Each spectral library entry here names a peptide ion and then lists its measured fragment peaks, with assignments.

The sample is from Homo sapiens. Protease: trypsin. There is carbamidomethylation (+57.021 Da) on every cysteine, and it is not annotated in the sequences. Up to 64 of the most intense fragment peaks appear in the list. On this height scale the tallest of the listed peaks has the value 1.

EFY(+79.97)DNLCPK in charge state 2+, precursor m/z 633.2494
149.020 0.058
225.059 0.074
244.170 1.000 "y(2)"
289.502 0.079
306.396 0.074
382.972 0.058
393.771 0.074
396.931 0.501
404.213 0.337
446.103 0.696
480.940 0.326
517.282 0.499 "y(4)"
533.721 0.345
551.723 0.241
584.295 0.282
617.179 0.479
631.316 0.436
644.319 0.280
646.353 0.485
663.380 0.359
686.185 0.488
686.213 0.058
713.393 0.233
734.895 0.159
746.333 0.178
746.352 0.329 "y(6)"
801.278 0.211
845.304 0.296
876.400 0.323
876.420 0.236
913.325 0.365
956.389 0.258
989.381 0.937 "y(7)"
1074.187 0.055
1074.491 0.068
1151.594 0.200
1175.864 0.058
Conf.: 99%